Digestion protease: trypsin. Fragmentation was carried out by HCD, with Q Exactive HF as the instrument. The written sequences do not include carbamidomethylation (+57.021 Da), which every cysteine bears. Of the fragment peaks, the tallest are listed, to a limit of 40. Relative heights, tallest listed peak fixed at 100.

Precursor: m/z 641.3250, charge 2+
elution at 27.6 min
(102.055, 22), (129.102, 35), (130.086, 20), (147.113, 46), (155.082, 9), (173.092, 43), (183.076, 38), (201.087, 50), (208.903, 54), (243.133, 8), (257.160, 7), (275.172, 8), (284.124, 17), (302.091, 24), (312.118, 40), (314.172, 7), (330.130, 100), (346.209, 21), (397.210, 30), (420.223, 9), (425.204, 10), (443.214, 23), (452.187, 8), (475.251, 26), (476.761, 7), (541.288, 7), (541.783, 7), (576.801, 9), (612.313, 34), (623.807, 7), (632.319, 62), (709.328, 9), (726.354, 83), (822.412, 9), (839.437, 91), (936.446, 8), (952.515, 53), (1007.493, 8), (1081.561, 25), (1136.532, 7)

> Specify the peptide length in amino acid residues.
Peptide length = 11 residues.

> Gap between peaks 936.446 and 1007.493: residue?
The interval measures 71.047 and matches alanine (A), residue mass 71.037.

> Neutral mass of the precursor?
(m/z − 1.00728) × 2 = 1280.635 Da.

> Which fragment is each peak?
102.055 [a1], 129.102 [y1-H2O], 130.086 [y1-NH3], 147.113 [y1], 173.092 [a2], 183.076 [b2-H2O], 201.087 [b2], 243.133 [EI internal], 257.160 [y2-H2O], 275.172 [y2], 312.118 [b3-H2O], 314.172 [AEI internal], 330.130 [b3], 346.209 [y3], 420.223 [y7(2+)], 425.204 [b4-H2O], 443.214 [b4], 452.187 [NHEA internal], 475.251 [y4], 476.761 [y8(2+)], 541.288 [y9(2+)], 576.801 [y10(2+)], 612.313 [y5], 632.319 [precursor-H2O(2+)], 709.328 [y6-NH3], 726.354 [y6], 822.412 [y7-NH3], 839.437 [y7], 936.446 [b8], 952.515 [y8], 1007.493 [b9], 1081.561 [y9]

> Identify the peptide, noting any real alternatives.
EAEIINHEAQK
ID confidence: very high

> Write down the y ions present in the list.
y1, y2, y3, y4, y5, y6, y7, y8, y9 and y10.

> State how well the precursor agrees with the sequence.
The mass error is -0.5 ppm, as the calculated m/z is 641.3253.

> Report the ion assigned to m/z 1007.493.
The identity of the m/z 1007.493 peak is b9: the first 9 residues (EAEIINHEA), charge 1+.